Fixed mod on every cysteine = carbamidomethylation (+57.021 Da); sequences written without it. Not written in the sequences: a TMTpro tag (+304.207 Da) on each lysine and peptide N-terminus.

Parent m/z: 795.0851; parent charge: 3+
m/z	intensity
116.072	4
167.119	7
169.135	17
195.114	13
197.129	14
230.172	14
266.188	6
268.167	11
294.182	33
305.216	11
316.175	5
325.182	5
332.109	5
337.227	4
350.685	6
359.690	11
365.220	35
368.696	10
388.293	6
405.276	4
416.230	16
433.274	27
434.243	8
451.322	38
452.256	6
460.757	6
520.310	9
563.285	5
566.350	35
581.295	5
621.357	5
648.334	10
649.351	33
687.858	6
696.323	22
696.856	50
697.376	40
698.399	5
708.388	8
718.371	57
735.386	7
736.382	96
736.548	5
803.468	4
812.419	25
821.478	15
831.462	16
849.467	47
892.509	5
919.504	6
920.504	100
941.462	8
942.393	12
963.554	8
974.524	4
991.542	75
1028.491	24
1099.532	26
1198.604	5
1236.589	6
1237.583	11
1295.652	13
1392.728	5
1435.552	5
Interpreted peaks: 451.32 y(1)+ +K, 566.35 y(2)+ +D, 812.42 y(4)+ +DM, 941.46 y(5)+ +E, 1028.49 y(6)+ +S, 1099.53 y(7)+ +A, 1198.60 y(8)+ +V, 1295.65 y(9)+ +P, 648.33 y(9)++, 696.86 y(10)++ +P, 433.27 b(1)+ +Q, 520.31 b(2)+ +S, 649.35 b(3)+ +E, 736.38 b(4)+ +S, 849.47 b(5)+ +I, 920.50 b(6)+ +A, 991.54 b(7)+ +A, 687.86 y(10)-H2O++, 718.37 b(4)-H2O+, 831.46 b(5)-H2O+, 974.52 b(7)-NH3+, 405.28 a(1)+, 621.36 a(3)+, 708.39 a(4)+, 821.48 a(5)+, 892.51 a(6)+, 963.55 a(7)+, 167.12 int PP-CO, 169.14 int PV-CO, 195.11 int PP, 197.13 int PV, 268.17 int PVA, 294.18 int PPV, 332.11 int SED, 365.22 int APPV, 452.26 int PPVAS, 581.30 int PPVASE, 305.22 cleaved tag
Matches:
* QSESIAAPPVASEDMDK - 99%
Molecular formula: C89[13C]14H169N21[15N]4O36S | Backbone bonds with an ion: 15 of 16 | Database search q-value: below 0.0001 | Protein match: DmX-like protein 2 (Dmxl2, Q8BPN8) | Precursor neutral mass: 2382.233 Da | Order taken from the database: D14-M15

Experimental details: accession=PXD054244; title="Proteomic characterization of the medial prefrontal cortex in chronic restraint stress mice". The sample comes from Mus musculus. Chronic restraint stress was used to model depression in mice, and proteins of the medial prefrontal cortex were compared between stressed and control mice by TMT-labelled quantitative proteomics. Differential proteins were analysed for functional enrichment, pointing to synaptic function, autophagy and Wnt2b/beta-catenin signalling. enzyme=trypsin. The mass spectrometer used for acquisition was Orbitrap Fusion Lumos.